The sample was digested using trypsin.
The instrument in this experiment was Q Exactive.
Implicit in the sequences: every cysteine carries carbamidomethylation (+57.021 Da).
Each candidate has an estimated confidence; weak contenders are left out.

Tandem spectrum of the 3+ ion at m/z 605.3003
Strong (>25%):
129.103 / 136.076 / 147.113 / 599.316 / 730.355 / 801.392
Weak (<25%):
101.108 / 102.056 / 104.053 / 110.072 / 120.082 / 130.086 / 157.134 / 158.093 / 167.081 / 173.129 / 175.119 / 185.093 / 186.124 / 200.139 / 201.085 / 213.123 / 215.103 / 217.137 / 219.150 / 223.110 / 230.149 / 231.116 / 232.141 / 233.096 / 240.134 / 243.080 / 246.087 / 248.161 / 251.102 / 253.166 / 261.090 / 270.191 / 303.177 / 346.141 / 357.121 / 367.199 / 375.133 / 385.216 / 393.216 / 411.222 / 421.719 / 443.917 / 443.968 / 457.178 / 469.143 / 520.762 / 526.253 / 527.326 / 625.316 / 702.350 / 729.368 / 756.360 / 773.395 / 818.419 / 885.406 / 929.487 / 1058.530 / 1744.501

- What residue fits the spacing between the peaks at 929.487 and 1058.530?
  They sit 129.043 apart, and that matches glutamate (E) (residue mass 129.043).

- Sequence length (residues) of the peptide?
  It contains 15 residues.

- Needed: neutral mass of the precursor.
  The m/z less the proton mass (1.00728), all multiplied by 3, is 1812.879 Da.

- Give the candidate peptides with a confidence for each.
  1) IRDVDMAKEMVDYTK, very high

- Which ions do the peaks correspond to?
  - 101.11: imm K
- 102.06: imm E
- 104.05: imm M
- 129.10: y1-H2O+
- 130.09: y1-NH3+
- 136.08: imm Y
- 147.11: y1+
- 200.14: int AK
- 215.10: int DV
- 230.15: y2-H2O+
- 231.12: int MV
- 233.10: int EM-CO
- 243.08: int EM-H2O
- 248.16: y2+
- 253.17: b2-NH3+
- 261.09: int EM
- 270.19: b2+
- 346.14: int VDM
- 385.22: b3+
- 393.22: y3-H2O+
- 411.22: y3+
- 520.76: b9-H2O++
- 526.25: y4+
- 599.32: b5+
- 625.32: y5+
- 730.36: b6+
- 756.36: y6+
- 773.40: a7+
- 801.39: b7+
- 885.41: y7+
- 929.49: b8+
- 1058.53: b9+

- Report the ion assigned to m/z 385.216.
  The ion observed at m/z 385.216 is b3+. It represents the first 3 residues (IRD), charge 1+.

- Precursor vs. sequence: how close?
  We calculate m/z 605.2989, so the error is +2.2 ppm.

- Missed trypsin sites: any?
  2 missed: after R2 and K8.

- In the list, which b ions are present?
  b2, b3, b5, b6, b7, b8 and b9.